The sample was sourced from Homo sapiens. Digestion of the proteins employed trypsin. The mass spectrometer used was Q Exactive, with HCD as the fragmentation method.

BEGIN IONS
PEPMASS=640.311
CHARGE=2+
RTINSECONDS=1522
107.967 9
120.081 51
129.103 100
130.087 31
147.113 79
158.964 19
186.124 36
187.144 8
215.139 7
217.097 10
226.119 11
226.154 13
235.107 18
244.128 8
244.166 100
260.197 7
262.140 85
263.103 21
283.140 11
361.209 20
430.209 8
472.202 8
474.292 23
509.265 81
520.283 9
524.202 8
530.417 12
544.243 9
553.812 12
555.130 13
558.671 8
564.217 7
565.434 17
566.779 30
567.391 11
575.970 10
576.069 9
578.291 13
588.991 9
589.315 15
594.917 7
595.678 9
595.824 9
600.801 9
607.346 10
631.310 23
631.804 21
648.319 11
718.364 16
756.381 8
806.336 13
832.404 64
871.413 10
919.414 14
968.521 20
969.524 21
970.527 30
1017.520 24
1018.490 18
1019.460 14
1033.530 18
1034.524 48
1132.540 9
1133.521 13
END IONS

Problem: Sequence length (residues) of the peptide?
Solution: 11 residues.

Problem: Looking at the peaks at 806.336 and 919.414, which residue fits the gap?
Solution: The gap comes to 113.078. The residue that fits is leucine or isoleucine (L/I), residue mass 113.084.

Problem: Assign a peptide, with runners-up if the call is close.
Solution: FDGKNEDLVDK
ID confidence: secure

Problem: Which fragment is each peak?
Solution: [(120.081, "immonium F"), (129.103, "y1-H2O"), (130.087, "y1-NH3"), (147.113, "y1"), (186.124, "internal GK"), (235.107, "a2"), (244.128, "y2-H2O"), (262.140, "y2"), (263.103, "b2"), (361.209, "y3"), (430.209, "b4-H2O"), (472.202, "internal NEDL"), (474.292, "y4"), (509.265, "y9(2+)"), (566.779, "y10(2+)"), (589.315, "y5"), (631.310, "precursor-H2O(2+)"), (631.804, "precursor-NH3(2+)"), (718.364, "y6"), (806.336, "b7"), (832.404, "y7"), (919.414, "b8"), (1017.520, "y9"), (1018.490, "b9"), (1132.540, "y10"), (1133.521, "b10")]

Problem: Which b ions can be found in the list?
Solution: b2, b7, b8, b9 and b10.

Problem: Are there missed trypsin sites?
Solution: 1 left uncut: after K4.